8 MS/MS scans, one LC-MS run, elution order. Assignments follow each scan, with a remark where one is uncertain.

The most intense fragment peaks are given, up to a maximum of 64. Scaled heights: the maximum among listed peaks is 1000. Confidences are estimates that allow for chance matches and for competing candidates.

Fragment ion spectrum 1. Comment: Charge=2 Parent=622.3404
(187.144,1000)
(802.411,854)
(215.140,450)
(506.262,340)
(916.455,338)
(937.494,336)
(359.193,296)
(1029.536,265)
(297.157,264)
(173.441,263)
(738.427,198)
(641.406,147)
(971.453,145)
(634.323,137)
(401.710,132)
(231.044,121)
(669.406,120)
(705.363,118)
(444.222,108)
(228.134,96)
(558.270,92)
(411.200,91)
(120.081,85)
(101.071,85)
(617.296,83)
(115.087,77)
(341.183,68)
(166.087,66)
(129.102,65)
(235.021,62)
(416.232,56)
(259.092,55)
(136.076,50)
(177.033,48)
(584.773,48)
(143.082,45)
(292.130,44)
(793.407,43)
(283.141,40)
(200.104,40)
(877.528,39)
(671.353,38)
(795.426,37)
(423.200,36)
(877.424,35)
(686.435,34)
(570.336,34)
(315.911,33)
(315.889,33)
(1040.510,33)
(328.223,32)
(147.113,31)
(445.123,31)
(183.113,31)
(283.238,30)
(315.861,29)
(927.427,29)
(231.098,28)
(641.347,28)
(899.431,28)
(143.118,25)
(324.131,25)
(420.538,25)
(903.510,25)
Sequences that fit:
1. TIINPAQFPDK, 0.99
Error: +4.3 ppm | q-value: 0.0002
Identified fragments:
(187.144,1000) <a2+>
(802.411,854) <y7+>
(215.140,450) <b2+>
(506.262,340) <y4+>
(916.455,338) <y8+>
(937.494,336) <unknown>
(359.193,296) <y3+>
(1029.536,265) <y9+>
(297.157,264) <internal-PAQ>
(173.441,263) <unknown>
(738.427,198) <unknown>
(641.406,147) <unknown>
(971.453,145) <unknown>
(634.323,137) <y5+>
(401.710,132) <y7++>
(231.044,121) <unknown>
(669.406,120) <unknown>
(705.363,118) <y6+>
(444.222,108) <internal-PAQF>
(228.134,96) <internal-IN>
(558.270,92) <unknown>
(411.200,91) <internal-NPAQ>
(120.081,85) <Imm-F>
(101.071,85) <Imm-Q>
(617.296,83) <y5-NH3+>
(115.087,77) <unknown>
(341.183,68) <y3-H2O+>
(166.087,66) <unknown>
(129.102,65) <y1-H2O+>
(235.021,62) <unknown>
(416.232,56) <unknown>
(259.092,55) <unknown>
(136.076,50) <unknown>
(177.033,48) <unknown>
(584.773,48) <unknown>
(143.082,45) <unknown>
(292.130,44) <unknown>
(793.407,43) <unknown>
(283.141,40) <internal-NPA>
(200.104,40) <internal-AQ>
(877.528,39) <unknown>
(671.353,38) <unknown>
(795.426,37) <unknown>
(423.200,36) <unknown>
(877.424,35) <unknown>
(686.435,34) <unknown>
(570.336,34) <unknown>
(315.911,33) <unknown>
(315.889,33) <unknown>
(1040.510,33) <unknown>
(328.223,32) <b3+>
(147.113,31) <y1+>
(445.123,31) <unknown>
(183.113,31) <unknown>
(283.238,30) <unknown>
(315.861,29) <unknown>
(927.427,29) <unknown>
(231.098,28) <unknown>
(641.347,28) <unknown>
(899.431,28) <y8-NH3+>
(143.118,25) <unknown>
(324.131,25) <unknown>
(420.538,25) <unknown>
(903.510,25) <unknown>

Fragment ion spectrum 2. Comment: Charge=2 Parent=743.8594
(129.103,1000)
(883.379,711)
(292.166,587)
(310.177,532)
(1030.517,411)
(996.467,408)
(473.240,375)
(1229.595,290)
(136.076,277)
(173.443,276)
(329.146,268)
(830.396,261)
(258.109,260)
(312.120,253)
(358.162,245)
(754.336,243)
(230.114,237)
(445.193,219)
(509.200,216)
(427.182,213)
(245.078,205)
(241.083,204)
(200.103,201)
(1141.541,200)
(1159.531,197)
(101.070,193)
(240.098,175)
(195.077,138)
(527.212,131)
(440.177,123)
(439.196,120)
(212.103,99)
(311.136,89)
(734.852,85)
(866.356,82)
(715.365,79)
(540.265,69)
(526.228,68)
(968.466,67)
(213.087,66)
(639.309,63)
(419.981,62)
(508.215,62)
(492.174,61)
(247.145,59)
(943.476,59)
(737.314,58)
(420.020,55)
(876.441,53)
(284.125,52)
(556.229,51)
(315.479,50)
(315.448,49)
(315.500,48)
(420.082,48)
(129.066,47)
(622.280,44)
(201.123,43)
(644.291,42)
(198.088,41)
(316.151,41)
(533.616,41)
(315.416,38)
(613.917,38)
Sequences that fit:
1. QEAQSIDEIYKY, 0.99
Error: +3.7 ppm | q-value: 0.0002
Identified fragments:
(129.103,1000) <unknown>
(883.379,711) <b8-H2O+>
(292.166,587) <y2-H2O+>
(310.177,532) <y2+>
(1030.517,411) <y8+>
(996.467,408) <b9-H2O+>
(473.240,375) <y3+>
(1229.595,290) <y10+>
(136.076,277) <Imm-Y>
(173.443,276) <unknown>
(329.146,268) <b3+>
(830.396,261) <y6+>
(258.109,260) <b2+>
(312.120,253) <b3-NH3+>
(358.162,245) <internal-IDE>
(754.336,243) <b7-H2O+>
(230.114,237) <a2+>
(445.193,219) <internal-SIDE>
(509.200,216) <unknown>
(427.182,213) <unknown>
(245.078,205) <internal-DE>
(241.083,204) <b2-NH3+>
(200.103,201) <internal-AQ>
(1141.541,200) <y9-NH3+>
(1159.531,197) <b10-H2O+>
(101.070,193) <a1+>
(240.098,175) <b2-H2O+>
(195.077,138) <unknown>
(527.212,131) <b5-NH3+>
(440.177,123) <b4-NH3+>
(439.196,120) <b4-H2O+>
(212.103,99) <unknown>
(311.136,89) <b3-H2O+>
(734.852,85) <prec-H2O++>
(866.356,82) <unknown>
(715.365,79) <y5+>
(540.265,69) <unknown>
(526.228,68) <b5-H2O+>
(968.466,67) <unknown>
(213.087,66) <unknown>
(639.309,63) <b6-H2O+>
(419.981,62) <unknown>
(508.215,62) <unknown>
(492.174,61) <unknown>
(247.145,59) <unknown>
(943.476,59) <y7+>
(737.314,58) <unknown>
(420.020,55) <unknown>
(876.441,53) <unknown>
(284.125,52) <unknown>
(556.229,51) <unknown>
(315.479,50) <unknown>
(315.448,49) <unknown>
(315.500,48) <unknown>
(420.082,48) <unknown>
(129.066,47) <unknown>
(622.280,44) <unknown>
(201.123,43) <internal-SI>
(644.291,42) <unknown>
(198.088,41) <unknown>
(316.151,41) <internal-SID>
(533.616,41) <unknown>
(315.416,38) <unknown>
(613.917,38) <unknown>

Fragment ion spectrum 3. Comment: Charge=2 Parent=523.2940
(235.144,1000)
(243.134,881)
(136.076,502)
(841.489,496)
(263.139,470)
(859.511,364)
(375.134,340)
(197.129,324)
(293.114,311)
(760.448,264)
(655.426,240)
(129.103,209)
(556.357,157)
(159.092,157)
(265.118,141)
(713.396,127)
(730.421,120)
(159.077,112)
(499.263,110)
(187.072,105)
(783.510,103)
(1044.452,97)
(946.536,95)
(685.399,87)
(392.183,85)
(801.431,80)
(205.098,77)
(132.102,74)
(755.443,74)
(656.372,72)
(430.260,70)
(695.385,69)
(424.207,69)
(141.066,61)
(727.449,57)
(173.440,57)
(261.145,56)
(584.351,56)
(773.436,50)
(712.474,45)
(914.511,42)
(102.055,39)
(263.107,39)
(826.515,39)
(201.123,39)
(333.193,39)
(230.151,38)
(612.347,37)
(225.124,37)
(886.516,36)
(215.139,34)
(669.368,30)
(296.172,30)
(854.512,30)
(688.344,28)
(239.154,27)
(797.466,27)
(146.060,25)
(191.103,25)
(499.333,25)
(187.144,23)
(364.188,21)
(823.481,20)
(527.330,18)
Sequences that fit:
1. GEVGRITKW, 0.99
Error: +1.7 ppm | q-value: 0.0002
Identified fragments:
(235.144,1000) <unknown>
(243.134,881) <unknown>
(136.076,502) <unknown>
(841.489,496) <b8+>
(263.139,470) <unknown>
(859.511,364) <y7+>
(375.134,340) <unknown>
(197.129,324) <unknown>
(293.114,311) <unknown>
(760.448,264) <y6+>
(655.426,240) <unknown>
(129.103,209) <unknown>
(556.357,157) <unknown>
(159.092,157) <Imm-W>
(265.118,141) <unknown>
(713.396,127) <b7+>
(730.421,120) <unknown>
(159.077,112) <a2+>
(499.263,110) <b5+>
(187.072,105) <b2+>
(783.510,103) <unknown>
(1044.452,97) <unknown>
(946.536,95) <unknown>
(685.399,87) <a7+>
(392.183,85) <unknown>
(801.431,80) <unknown>
(205.098,77) <y1+>
(132.102,74) <unknown>
(755.443,74) <unknown>
(656.372,72) <unknown>
(430.260,70) <y7++>
(695.385,69) <b7-H2O+>
(424.207,69) <unknown>
(141.066,61) <unknown>
(727.449,57) <unknown>
(173.440,57) <unknown>
(261.145,56) <unknown>
(584.351,56) <a6+>
(773.436,50) <unknown>
(712.474,45) <unknown>
(914.511,42) <unknown>
(102.055,39) <Imm-E>
(263.107,39) <unknown>
(826.515,39) <unknown>
(201.123,39) <unknown>
(333.193,39) <y2+>
(230.151,38) <unknown>
(612.347,37) <b6+>
(225.124,37) <unknown>
(886.516,36) <unknown>
(215.139,34) <unknown>
(669.368,30) <unknown>
(296.172,30) <unknown>
(854.512,30) <unknown>
(688.344,28) <unknown>
(239.154,27) <unknown>
(797.466,27) <unknown>
(146.060,25) <unknown>
(191.103,25) <unknown>
(499.333,25) <internal-RITK>
(187.144,23) <unknown>
(364.188,21) <unknown>
(823.481,20) <b8-H2O+>
(527.330,18) <unknown>

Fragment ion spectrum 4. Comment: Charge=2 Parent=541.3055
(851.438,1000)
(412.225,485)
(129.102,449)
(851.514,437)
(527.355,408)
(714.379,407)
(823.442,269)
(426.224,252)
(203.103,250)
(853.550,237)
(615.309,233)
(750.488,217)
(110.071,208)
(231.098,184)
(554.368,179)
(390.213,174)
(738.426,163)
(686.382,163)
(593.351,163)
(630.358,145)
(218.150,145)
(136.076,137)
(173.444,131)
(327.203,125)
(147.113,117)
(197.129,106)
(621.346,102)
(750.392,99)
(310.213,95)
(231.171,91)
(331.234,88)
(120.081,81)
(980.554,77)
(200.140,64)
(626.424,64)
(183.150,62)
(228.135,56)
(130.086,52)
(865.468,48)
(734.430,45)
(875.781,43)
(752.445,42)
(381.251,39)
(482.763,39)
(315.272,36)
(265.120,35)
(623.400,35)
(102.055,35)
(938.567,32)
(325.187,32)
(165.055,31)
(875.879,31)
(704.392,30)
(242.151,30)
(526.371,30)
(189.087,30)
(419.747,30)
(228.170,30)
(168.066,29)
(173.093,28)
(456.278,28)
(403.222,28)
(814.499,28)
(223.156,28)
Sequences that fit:
1. TELDRVHIV, 0.99
Error: +3.4 ppm | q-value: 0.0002
Identified fragments:
(851.438,1000) <b7+>
(412.225,485) <unknown>
(129.102,449) <unknown>
(851.514,437) <y7+>
(527.355,408) <unknown>
(714.379,407) <b6+>
(823.442,269) <a7+>
(426.224,252) <b7++>
(203.103,250) <a2+>
(853.550,237) <unknown>
(615.309,233) <b5+>
(750.488,217) <unknown>
(110.071,208) <Imm-H>
(231.098,184) <b2+>
(554.368,179) <unknown>
(390.213,174) <unknown>
(738.426,163) <y6+>
(686.382,163) <a6+>
(593.351,163) <unknown>
(630.358,145) <unknown>
(218.150,145) <unknown>
(136.076,137) <unknown>
(173.444,131) <unknown>
(327.203,125) <unknown>
(147.113,117) <unknown>
(197.129,106) <unknown>
(621.346,102) <unknown>
(750.392,99) <unknown>
(310.213,95) <unknown>
(231.171,91) <y2+>
(331.234,88) <unknown>
(120.081,81) <unknown>
(980.554,77) <y8+>
(200.140,64) <unknown>
(626.424,64) <unknown>
(183.150,62) <unknown>
(228.135,56) <unknown>
(130.086,52) <unknown>
(865.468,48) <unknown>
(734.430,45) <unknown>
(875.781,43) <unknown>
(752.445,42) <unknown>
(381.251,39) <unknown>
(482.763,39) <b8++>
(315.272,36) <unknown>
(265.120,35) <unknown>
(623.400,35) <y5+>
(102.055,35) <Imm-E>
(938.567,32) <unknown>
(325.187,32) <unknown>
(165.055,31) <unknown>
(875.879,31) <unknown>
(704.392,30) <unknown>
(242.151,30) <unknown>
(526.371,30) <unknown>
(189.087,30) <unknown>
(419.747,30) <unknown>
(228.170,30) <unknown>
(168.066,29) <unknown>
(173.093,28) <unknown>
(456.278,28) <unknown>
(403.222,28) <unknown>
(814.499,28) <unknown>
(223.156,28) <unknown>
Probable second peptide in the scan: KVNIVPVIAK, charge 2, m/z 540.86; its peaks: y1+ 147.113, y2+ 218.150, b2+ 228.170, y3+ 331.234, y5+ 527.355, b5+ 554.368, y6+ 626.424, b7+ 750.488, y8+ 853.550

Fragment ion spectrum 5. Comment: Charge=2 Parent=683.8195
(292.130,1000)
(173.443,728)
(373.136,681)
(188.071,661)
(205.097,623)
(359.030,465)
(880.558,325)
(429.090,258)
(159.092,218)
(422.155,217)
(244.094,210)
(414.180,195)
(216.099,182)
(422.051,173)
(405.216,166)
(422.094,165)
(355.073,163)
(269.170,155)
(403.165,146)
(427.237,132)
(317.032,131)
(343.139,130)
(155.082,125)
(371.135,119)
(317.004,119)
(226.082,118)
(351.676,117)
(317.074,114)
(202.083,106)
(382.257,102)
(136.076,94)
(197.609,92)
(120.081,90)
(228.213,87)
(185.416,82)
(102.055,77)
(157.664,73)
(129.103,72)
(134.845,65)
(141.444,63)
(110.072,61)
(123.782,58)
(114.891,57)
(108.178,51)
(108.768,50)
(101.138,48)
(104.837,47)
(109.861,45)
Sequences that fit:
1. NEEYQILANSW, 0.90
Error: +3.2 ppm | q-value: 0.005
Identified fragments:
(292.130,1000) <y2+>
(173.443,728) <unknown>
(373.136,681) <b3+>
(188.071,661) <unknown>
(205.097,623) <y1+>
(359.030,465) <unknown>
(880.558,325) <unknown>
(429.090,258) <unknown>
(159.092,218) <Imm-W>
(422.155,217) <internal-EEY>
(244.094,210) <b2+>
(414.180,195) <unknown>
(216.099,182) <a2+>
(422.051,173) <unknown>
(405.216,166) <internal-YQI>
(422.094,165) <unknown>
(355.073,163) <unknown>
(269.170,155) <unknown>
(403.165,146) <unknown>
(427.237,132) <unknown>
(317.032,131) <unknown>
(343.139,130) <unknown>
(155.082,125) <unknown>
(371.135,119) <unknown>
(317.004,119) <unknown>
(226.082,118) <b2-H2O+>
(351.676,117) <unknown>
(317.074,114) <unknown>
(202.083,106) <unknown>
(382.257,102) <unknown>
(136.076,94) <Imm-Y>
(197.609,92) <unknown>
(120.081,90) <unknown>
(228.213,87) <unknown>
(185.416,82) <unknown>
(102.055,77) <Imm-E>
(157.664,73) <unknown>
(129.103,72) <unknown>
(134.845,65) <unknown>
(141.444,63) <unknown>
(110.072,61) <unknown>
(123.782,58) <unknown>
(114.891,57) <unknown>
(108.178,51) <unknown>
(108.768,50) <unknown>
(101.138,48) <unknown>
(104.837,47) <unknown>
(109.861,45) <unknown>

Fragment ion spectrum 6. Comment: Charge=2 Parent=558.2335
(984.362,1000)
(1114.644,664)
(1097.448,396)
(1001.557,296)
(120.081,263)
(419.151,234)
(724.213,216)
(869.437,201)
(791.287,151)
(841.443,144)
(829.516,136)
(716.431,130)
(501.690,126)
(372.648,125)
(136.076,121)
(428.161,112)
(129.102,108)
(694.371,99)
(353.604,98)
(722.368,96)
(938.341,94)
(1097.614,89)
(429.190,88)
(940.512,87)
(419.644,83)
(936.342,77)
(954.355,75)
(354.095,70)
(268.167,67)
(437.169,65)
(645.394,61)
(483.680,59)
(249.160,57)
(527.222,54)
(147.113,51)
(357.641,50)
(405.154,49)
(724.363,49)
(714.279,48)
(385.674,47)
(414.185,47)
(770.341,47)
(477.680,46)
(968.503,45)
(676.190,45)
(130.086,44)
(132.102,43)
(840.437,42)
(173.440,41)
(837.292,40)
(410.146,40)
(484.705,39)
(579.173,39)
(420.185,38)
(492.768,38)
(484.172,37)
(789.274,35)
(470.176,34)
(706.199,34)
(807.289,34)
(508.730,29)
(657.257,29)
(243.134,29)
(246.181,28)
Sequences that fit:
1. TEDSQM(+15.99)EFL, 0.80
Identified fragments:
(984.362,1000) <b8+>
(1114.644,664) <unknown>
(1097.448,396) <unknown>
(1001.557,296) <unknown>
(120.081,263) <Imm-F>
(419.151,234) <unknown>
(724.213,216) <unknown>
(869.437,201) <unknown>
(791.287,151) <unknown>
(841.443,144) <unknown>
(829.516,136) <unknown>
(716.431,130) <unknown>
(501.690,126) <unknown>
(372.648,125) <unknown>
(136.076,121) <unknown>
(428.161,112) <unknown>
(129.102,108) <unknown>
(694.371,99) <unknown>
(353.604,98) <unknown>
(722.368,96) <unknown>
(938.341,94) <unknown>
(1097.614,89) <unknown>
(429.190,88) <unknown>
(940.512,87) <unknown>
(419.644,83) <unknown>
(936.342,77) <unknown>
(954.355,75) <unknown>
(354.095,70) <unknown>
(268.167,67) <unknown>
(437.169,65) <unknown>
(645.394,61) <unknown>
(483.680,59) <unknown>
(249.160,57) <unknown>
(527.222,54) <unknown>
(147.113,51) <unknown>
(357.641,50) <unknown>
(405.154,49) <unknown>
(724.363,49) <unknown>
(714.279,48) <unknown>
(385.674,47) <unknown>
(414.185,47) <unknown>
(770.341,47) <y6+>
(477.680,46) <unknown>
(968.503,45) <unknown>
(676.190,45) <unknown>
(130.086,44) <unknown>
(132.102,43) <y1+>
(840.437,42) <unknown>
(173.440,41) <unknown>
(837.292,40) <b7+>
(410.146,40) <unknown>
(484.705,39) <unknown>
(579.173,39) <unknown>
(420.185,38) <unknown>
(492.768,38) <unknown>
(484.172,37) <unknown>
(789.274,35) <unknown>
(470.176,34) <unknown>
(706.199,34) <unknown>
(807.289,34) <unknown>
(508.730,29) <unknown>
(657.257,29) <unknown>
(243.134,29) <unknown>
(246.181,28) <unknown>

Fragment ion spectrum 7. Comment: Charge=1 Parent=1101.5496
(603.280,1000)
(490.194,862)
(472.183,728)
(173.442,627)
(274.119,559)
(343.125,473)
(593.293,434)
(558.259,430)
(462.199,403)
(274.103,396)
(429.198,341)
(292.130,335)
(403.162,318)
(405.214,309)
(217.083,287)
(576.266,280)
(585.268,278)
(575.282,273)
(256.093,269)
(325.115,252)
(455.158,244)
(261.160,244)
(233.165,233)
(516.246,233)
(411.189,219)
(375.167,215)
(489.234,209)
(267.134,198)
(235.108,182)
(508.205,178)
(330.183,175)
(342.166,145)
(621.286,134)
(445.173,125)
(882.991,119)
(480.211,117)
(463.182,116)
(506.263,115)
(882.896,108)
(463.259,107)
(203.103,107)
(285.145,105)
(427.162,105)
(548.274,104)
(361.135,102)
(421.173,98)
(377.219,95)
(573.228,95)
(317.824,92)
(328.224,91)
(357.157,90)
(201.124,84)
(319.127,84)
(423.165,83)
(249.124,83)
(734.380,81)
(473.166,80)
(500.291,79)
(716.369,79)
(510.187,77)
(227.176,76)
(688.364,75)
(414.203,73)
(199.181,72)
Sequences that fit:
1. SEGSFLLTTF, 0.99
Error: +3.0 ppm | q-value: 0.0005
Identified fragments:
(603.280,1000) <b6-H2O+>
(490.194,862) <b5-H2O+>
(472.183,728) <unknown>
(173.442,627) <unknown>
(274.119,559) <internal-GSF-H2O>
(343.125,473) <unknown>
(593.293,434) <a6+>
(558.259,430) <unknown>
(462.199,403) <unknown>
(274.103,396) <b3+>
(429.198,341) <unknown>
(292.130,335) <internal-GSF>
(403.162,318) <unknown>
(405.214,309) <internal-GSFL>
(217.083,287) <b2+>
(576.266,280) <unknown>
(585.268,278) <unknown>
(575.282,273) <unknown>
(256.093,269) <unknown>
(325.115,252) <unknown>
(455.158,244) <unknown>
(261.160,244) <unknown>
(233.165,233) <unknown>
(516.246,233) <unknown>
(411.189,219) <unknown>
(375.167,215) <unknown>
(489.234,209) <unknown>
(267.134,198) <y2+>
(235.108,182) <unknown>
(508.205,178) <b5+>
(330.183,175) <unknown>
(342.166,145) <unknown>
(621.286,134) <b6+>
(445.173,125) <unknown>
(882.991,119) <unknown>
(480.211,117) <a5+>
(463.182,116) <unknown>
(506.263,115) <unknown>
(882.896,108) <unknown>
(463.259,107) <y4-H2O+>
(203.103,107) <unknown>
(285.145,105) <unknown>
(427.162,105) <unknown>
(548.274,104) <unknown>
(361.135,102) <b4+>
(421.173,98) <internal-EGSF>
(377.219,95) <unknown>
(573.228,95) <unknown>
(317.824,92) <unknown>
(328.224,91) <internal-LLT>
(357.157,90) <unknown>
(201.124,84) <unknown>
(319.127,84) <unknown>
(423.165,83) <unknown>
(249.124,83) <y2-H2O+>
(734.380,81) <b7+>
(473.166,80) <unknown>
(500.291,79) <unknown>
(716.369,79) <b7-H2O+>
(510.187,77) <unknown>
(227.176,76) <unknown>
(688.364,75) <unknown>
(414.203,73) <unknown>
(199.181,72) <unknown>

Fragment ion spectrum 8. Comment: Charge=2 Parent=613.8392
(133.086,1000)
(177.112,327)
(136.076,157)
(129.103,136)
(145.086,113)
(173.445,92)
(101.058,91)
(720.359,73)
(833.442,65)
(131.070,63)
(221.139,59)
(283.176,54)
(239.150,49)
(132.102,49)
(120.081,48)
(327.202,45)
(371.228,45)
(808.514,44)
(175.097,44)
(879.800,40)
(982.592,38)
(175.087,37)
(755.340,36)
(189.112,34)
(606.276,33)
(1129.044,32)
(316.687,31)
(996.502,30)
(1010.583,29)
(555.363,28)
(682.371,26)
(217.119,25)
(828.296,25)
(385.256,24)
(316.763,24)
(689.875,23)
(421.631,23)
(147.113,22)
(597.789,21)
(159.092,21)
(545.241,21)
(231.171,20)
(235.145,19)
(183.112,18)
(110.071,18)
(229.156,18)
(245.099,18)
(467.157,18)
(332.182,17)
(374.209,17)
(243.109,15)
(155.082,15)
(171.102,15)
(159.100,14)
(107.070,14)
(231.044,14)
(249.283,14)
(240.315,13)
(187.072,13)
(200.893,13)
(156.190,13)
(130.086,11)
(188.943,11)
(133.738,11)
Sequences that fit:
1. KVYVDDIYVI, 0.90
Error: +3.6 ppm | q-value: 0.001
Identified fragments:
(133.086,1000) <unknown>
(177.112,327) <unknown>
(136.076,157) <Imm-Y>
(129.103,136) <unknown>
(145.086,113) <unknown>
(173.445,92) <unknown>
(101.058,91) <unknown>
(720.359,73) <b6+>
(833.442,65) <b7+>
(131.070,63) <unknown>
(221.139,59) <unknown>
(283.176,54) <unknown>
(239.150,49) <unknown>
(132.102,49) <y1+>
(120.081,48) <unknown>
(327.202,45) <unknown>
(371.228,45) <unknown>
(808.514,44) <unknown>
(175.097,44) <unknown>
(879.800,40) <unknown>
(982.592,38) <unknown>
(175.087,37) <unknown>
(755.340,36) <unknown>
(189.112,34) <unknown>
(606.276,33) <unknown>
(1129.044,32) <unknown>
(316.687,31) <unknown>
(996.502,30) <b8+>
(1010.583,29) <unknown>
(555.363,28) <unknown>
(682.371,26) <unknown>
(217.119,25) <unknown>
(828.296,25) <unknown>
(385.256,24) <unknown>
(316.763,24) <unknown>
(689.875,23) <unknown>
(421.631,23) <unknown>
(147.113,22) <unknown>
(597.789,21) <unknown>
(159.092,21) <unknown>
(545.241,21) <unknown>
(231.171,20) <y2+>
(235.145,19) <unknown>
(183.112,18) <unknown>
(110.071,18) <unknown>
(229.156,18) <unknown>
(245.099,18) <unknown>
(467.157,18) <unknown>
(332.182,17) <unknown>
(374.209,17) <b3-NH3+>
(243.109,15) <unknown>
(155.082,15) <unknown>
(171.102,15) <unknown>
(159.100,14) <unknown>
(107.070,14) <unknown>
(231.044,14) <unknown>
(249.283,14) <unknown>
(240.315,13) <unknown>
(187.072,13) <unknown>
(200.893,13) <unknown>
(156.190,13) <unknown>
(130.086,11) <unknown>
(188.943,11) <unknown>
(133.738,11) <unknown>

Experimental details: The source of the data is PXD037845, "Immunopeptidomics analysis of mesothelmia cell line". Biological source: Homo sapiens. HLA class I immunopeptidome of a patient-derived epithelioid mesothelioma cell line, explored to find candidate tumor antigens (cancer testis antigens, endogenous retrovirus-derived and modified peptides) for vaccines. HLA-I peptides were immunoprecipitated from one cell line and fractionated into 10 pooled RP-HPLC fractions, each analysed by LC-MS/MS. There was no protease digestion in this experiment. Acquired on Orbitrap Fusion.